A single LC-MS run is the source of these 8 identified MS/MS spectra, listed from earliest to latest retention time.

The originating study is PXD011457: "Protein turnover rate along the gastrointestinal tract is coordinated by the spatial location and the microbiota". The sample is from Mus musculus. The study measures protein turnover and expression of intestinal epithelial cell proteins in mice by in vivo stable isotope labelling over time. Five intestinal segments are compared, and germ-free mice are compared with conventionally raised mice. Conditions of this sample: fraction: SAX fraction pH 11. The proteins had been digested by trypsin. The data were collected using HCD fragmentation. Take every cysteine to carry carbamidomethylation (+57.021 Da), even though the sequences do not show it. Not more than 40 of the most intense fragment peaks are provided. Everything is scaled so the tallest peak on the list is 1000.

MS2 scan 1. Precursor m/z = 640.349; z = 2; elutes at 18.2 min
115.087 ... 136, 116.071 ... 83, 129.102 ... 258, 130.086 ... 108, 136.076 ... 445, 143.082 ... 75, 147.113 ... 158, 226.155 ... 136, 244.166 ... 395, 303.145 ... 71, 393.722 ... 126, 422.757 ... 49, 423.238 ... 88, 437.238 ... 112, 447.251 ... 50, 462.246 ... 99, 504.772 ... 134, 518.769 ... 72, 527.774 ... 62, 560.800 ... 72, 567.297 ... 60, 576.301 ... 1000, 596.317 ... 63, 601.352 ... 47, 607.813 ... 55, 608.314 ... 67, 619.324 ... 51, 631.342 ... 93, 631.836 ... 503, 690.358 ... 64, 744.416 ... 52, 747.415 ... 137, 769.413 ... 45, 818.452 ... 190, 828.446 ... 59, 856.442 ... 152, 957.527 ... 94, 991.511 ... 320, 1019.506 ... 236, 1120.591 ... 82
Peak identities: p-NH3 2+ 631.836; immonium Y 136.076; y2 244.166; y1-H2O 129.102; b9-NH3 1019.506; y7 818.452; y1 147.113; b8-NH3 856.442; y6 747.415; y2-H2O 226.155; a2 115.087; b7 2+ 393.722; b8 2+ 437.238; y1-NH3 130.086; b4 462.246; y8-NH3 957.527; p-H2O 2+ 631.342; y9-NH3 1120.591; b2 143.082; y9-NH3 2+ 560.800; b9 2+ 518.769; y10-NH3 2+ 596.317; b10 2+ 567.297; b7-NH3 769.413
Matches:
1. AAYRAPRSYPK	99%
Calculated monoisotopic mass: 1278.6833 Da
Share of listed intensity explained: 63%
Bonds covered: 7 of 10
Protein: Claudin-7 (Cldn7, Q9Z261)

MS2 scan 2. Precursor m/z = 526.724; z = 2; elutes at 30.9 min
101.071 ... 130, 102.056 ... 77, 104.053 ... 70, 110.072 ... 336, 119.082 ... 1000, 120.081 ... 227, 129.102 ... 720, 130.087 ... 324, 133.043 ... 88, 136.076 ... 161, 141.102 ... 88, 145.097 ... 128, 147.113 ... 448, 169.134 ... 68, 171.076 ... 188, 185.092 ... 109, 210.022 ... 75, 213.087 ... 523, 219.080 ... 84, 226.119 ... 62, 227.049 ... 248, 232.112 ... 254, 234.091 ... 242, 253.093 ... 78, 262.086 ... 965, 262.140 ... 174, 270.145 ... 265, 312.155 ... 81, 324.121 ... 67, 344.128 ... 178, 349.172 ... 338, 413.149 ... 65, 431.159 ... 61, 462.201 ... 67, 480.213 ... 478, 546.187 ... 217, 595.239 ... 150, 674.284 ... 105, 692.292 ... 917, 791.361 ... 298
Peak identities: b2 262.086; y6 692.292; y1-H2O 129.102; int PD 213.087; y4 480.213; y1 147.113; y3 349.172; y1-NH3 130.087; y7 791.361; a2 234.091; int PDMSD 546.187; int PDM 344.128; y2 262.140; y5 595.239; int PD-CO 185.092; y6-H2O 674.284; immonium C(cam) 133.043; int MS 219.080; int VPD 312.155; immonium M 104.053; y4-H2O 462.201; int PDMS 431.159
Matches:
1. TCVPDMSDK	99%
Calculated monoisotopic mass: 1051.4314 Da
Share of listed intensity explained: 65%
Bonds covered: 7 of 8
Protein: Diacylglycerol kinase alpha (Dgka, O88673)

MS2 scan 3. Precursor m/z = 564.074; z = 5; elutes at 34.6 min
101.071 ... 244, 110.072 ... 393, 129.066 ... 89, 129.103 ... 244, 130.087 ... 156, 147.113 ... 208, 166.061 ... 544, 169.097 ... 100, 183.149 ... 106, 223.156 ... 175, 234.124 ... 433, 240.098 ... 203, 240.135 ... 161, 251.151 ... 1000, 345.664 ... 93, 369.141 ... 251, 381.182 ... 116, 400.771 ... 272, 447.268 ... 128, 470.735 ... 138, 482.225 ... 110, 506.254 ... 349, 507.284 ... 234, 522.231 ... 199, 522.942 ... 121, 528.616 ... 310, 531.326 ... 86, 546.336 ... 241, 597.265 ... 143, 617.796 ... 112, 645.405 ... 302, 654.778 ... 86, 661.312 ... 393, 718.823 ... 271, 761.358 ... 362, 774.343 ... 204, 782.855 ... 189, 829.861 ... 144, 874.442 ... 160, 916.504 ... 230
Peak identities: b2 251.151; immonium H 110.072; y10 2+ 661.312; b10 2+ 506.254; y11 2+ 718.823; immonium Q 101.071; y1-H2O 129.103; y1 147.113; y12-NH3 2+ 774.343; int PEASH 522.231; y12 2+ 782.855; a2 223.156; int PAA 240.135; y1-NH3 130.087; b9 2+ 470.735; y9 2+ 617.796; int PA 169.097; y4 531.326
Matches:
1. IHPEASHPAAIQQDSCEEREVREK	90%
Calculated monoisotopic mass: 2815.3308 Da
Share of listed intensity explained: 50%
Bonds covered: 9 of 23
Protein: Protein Niban 1 (Niban1, Q3UW53)

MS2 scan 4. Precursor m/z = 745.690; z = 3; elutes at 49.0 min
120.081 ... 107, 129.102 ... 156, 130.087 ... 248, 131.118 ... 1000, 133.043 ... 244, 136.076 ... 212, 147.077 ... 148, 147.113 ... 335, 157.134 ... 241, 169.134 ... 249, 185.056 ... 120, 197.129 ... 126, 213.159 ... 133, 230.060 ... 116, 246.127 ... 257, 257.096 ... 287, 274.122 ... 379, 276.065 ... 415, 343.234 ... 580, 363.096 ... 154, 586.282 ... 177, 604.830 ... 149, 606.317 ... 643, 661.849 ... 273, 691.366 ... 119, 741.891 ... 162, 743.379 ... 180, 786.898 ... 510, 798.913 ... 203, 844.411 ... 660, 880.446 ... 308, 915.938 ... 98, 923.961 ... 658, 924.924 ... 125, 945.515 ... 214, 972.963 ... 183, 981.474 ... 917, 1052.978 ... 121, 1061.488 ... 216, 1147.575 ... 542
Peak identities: y18 2+ 981.474; y17 2+ 923.961; b2 274.122; y16 2+ 880.446; a2 246.127; immonium C(cam) 133.043; y19 2+ 1061.488; immonium Y 136.076; y15 2+ 798.913; y18-NH3 2+ 972.963; y5 586.282; y14 2+ 741.891; int CDS 363.096; y1 147.077; y19-NH3 2+ 1052.978; y13 2+ 691.366
Matches:
1. LCDSYNTAQAGGRRVPVDQQ	90%
Calculated monoisotopic mass: 2234.0498 Da
Share of listed intensity explained: 37%
Bonds covered: 9 of 19
Protein: RING finger and CHY zinc finger domain-containing protein 1 (Rchy1, Q9CR50)

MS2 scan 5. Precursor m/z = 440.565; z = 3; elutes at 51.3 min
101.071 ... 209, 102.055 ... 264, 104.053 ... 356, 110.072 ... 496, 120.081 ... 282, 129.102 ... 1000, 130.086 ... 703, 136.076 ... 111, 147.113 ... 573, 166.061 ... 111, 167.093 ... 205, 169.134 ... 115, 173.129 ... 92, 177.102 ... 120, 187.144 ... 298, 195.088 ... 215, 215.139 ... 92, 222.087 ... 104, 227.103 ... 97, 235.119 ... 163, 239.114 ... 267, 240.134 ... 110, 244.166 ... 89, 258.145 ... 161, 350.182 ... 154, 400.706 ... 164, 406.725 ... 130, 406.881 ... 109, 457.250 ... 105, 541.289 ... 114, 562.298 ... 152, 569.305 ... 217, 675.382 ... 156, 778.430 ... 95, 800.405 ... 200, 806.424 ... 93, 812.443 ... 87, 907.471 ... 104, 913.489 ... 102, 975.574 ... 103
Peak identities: y1-H2O 129.102; y1-NH3 130.086; y1 147.113; immonium H 110.072; immonium M 104.053; b2 239.114; immonium E 102.055; b6 800.405; b6 2+ 400.706; y2-H2O 258.145; int YRLE 562.298; y8 2+ 541.289; immonium Y 136.076; y9 3+ 406.881; b7 2+ 457.250; b7 913.489
Matches:
1. THYRLELMEK	90%
Calculated monoisotopic mass: 1318.6704 Da
Share of listed intensity explained: 59%
Bonds covered: 5 of 9
Protein: FACT complex subunit SSRP1 (Ssrp1, Q08943)

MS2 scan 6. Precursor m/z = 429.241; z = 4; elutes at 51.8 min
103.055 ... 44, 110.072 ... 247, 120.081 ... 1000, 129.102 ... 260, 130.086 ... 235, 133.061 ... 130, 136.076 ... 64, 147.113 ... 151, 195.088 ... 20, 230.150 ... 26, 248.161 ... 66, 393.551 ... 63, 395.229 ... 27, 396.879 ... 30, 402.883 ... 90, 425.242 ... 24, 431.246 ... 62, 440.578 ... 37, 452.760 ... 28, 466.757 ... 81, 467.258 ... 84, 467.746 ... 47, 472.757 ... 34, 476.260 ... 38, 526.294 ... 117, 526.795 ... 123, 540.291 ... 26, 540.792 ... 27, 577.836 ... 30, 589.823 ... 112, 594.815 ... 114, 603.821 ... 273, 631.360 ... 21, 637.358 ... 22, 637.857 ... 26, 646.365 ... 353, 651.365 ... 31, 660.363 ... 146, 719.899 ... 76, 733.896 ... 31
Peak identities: immonium F 120.081; b11 2+ 603.821; y1-H2O 129.102; immonium H 110.072; y1-NH3 130.086; y1 147.113; b12 2+ 660.363; y14 3+ 526.294; b11-H2O 2+ 594.815; b11 3+ 402.883; b8-H2O 2+ 467.258; y2 248.161; b8-NH3 2+ 467.746; b8 2+ 476.260; b12 3+ 440.578; b13 2+ 733.896; y3 395.229; y2-H2O 230.150; b2 195.088
Matches:
1. HGRTETIRPASIFTK	99%
Calculated monoisotopic mass: 1712.9322 Da
Share of listed intensity explained: 68%
Bonds covered: 7 of 14
Protein: Carnitine O-palmitoyltransferase 2, mitochondrial (Cpt2, P52825)

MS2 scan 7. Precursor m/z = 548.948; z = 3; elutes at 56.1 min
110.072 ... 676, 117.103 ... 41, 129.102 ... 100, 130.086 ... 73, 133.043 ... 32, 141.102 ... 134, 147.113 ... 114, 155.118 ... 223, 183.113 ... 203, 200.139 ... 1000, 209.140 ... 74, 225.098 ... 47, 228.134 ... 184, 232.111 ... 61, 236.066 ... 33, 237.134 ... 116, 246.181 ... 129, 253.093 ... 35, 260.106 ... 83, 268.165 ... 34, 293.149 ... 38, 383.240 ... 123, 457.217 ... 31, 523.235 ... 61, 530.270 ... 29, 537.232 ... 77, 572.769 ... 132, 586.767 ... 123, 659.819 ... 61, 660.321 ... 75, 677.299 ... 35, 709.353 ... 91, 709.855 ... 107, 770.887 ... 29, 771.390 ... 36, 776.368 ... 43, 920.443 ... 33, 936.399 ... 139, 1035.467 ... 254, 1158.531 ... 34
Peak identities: a2 200.139; immonium H 110.072; b2 228.134; y2 246.181; y3 383.240; int HV 237.134; y1 147.113; y12 2+ 13C 709.855; y1-H2O 129.102; y12 2+ 709.353; int VC 260.106; y11 2+ 13C 660.321; int HV-CO 209.140; y1-NH3 130.086; y11 2+ 659.819; int VC-CO 232.111; int DH-CO 225.098; int DH 253.093; immonium C(cam) 133.043; y9 2+ 530.270
Matches:
1. NIVCVGRNYADHVK	90%
Calculated monoisotopic mass: 1643.8202 Da
Share of listed intensity explained: 65%
Bonds covered: 6 of 13
Protein: Oxaloacetate tautomerase FAHD1, mitochondrial (Fahd1, Q8R0F8)

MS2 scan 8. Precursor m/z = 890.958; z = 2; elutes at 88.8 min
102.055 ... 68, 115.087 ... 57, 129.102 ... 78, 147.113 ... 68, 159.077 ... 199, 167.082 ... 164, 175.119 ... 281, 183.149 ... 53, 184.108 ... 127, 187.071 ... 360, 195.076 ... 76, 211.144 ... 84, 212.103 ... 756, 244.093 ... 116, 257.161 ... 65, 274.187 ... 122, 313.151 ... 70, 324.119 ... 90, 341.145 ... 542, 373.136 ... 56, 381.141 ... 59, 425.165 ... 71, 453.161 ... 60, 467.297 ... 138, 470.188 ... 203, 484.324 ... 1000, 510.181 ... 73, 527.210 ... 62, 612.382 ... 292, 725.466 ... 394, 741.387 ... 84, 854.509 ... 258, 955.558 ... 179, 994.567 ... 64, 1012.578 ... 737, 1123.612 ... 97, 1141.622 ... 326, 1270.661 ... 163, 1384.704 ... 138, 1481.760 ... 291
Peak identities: y4 484.324; int PN 212.103; y9 1012.578; int PNE 341.145; y6 725.466; b2 187.071; y10 1141.622; y5 612.382; y13 1481.760; y1 175.119; y7 854.509; int PNEE 470.188; a2 159.077; y8 955.558; y11 1270.661; y12 1384.704; y4-NH3 467.297; int PN-CO 184.108; y2 274.187; int NE 244.093; y10-H2O 1123.612; int LP 211.144; y13 2+ 741.387; immonium E 102.055; y2-NH3 257.161; y9-H2O 994.567; int PNEEG 527.210; int NEE 373.136; int LP-CO 183.149
Matches:
1. DALPNEEGTELQPIVR	99%
Calculated monoisotopic mass: 1779.9003 Da
Share of listed intensity explained: 89%
Bonds covered: 13 of 15
Protein: Choline transporter-like protein 3 (Slc44a3, Q921V7)